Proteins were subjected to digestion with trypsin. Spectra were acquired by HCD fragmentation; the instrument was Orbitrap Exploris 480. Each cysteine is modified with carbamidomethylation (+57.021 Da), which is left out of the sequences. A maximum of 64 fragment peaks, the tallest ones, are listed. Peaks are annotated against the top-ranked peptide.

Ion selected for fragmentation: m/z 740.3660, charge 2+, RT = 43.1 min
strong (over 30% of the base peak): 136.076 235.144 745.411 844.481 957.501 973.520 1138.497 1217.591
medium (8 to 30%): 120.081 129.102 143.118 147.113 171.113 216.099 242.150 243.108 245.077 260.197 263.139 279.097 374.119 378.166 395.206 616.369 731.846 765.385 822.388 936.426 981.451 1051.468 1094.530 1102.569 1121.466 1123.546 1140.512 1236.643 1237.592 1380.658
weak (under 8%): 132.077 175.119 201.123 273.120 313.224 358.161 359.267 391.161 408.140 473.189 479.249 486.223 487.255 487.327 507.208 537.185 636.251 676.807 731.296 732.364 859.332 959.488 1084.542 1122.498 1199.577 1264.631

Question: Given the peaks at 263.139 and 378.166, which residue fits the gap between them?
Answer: The gap is 115.027, which matches aspartate (D), residue mass 115.027.

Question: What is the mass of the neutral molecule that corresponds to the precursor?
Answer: 1478.717 Da = 2 × (m/z − 1.00728).

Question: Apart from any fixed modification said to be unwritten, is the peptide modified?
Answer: The answer is no.

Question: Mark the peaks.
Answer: 147.113 is y1+, 260.197 is y2+, 359.267 is y3+, 487.327 is y4+, 616.369 is y5+, 745.411 is y6+, 844.481 is y7+, 973.520 is y8+, 1102.569 is y9+, 1217.591 is y10+, 1380.658 is y11+, 263.139 is b2+, 378.166 is b3+, 507.208 is b4+, 636.251 is b5+, 1121.466 is b9+, 129.102 is y1-H2O+, 1199.577 is y10-H2O+, 235.144 is a2+, 731.846 is prec-NH3++, 245.077 is internal DE, 279.097 is internal YD, 358.161 is internal EEV, 374.119 is internal DEE, 408.140 is internal YDE, 473.189 is internal DEEV, 486.223 is internal VEEQ, 537.185 is internal YDEE, 136.076 is imm Y

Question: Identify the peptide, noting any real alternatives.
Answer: VYDEEVEEQVLK (prob. 99%)

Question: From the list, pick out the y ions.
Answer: y1, y2, y3, y4, y5, y6, y7, y8, y9, y10 and y11.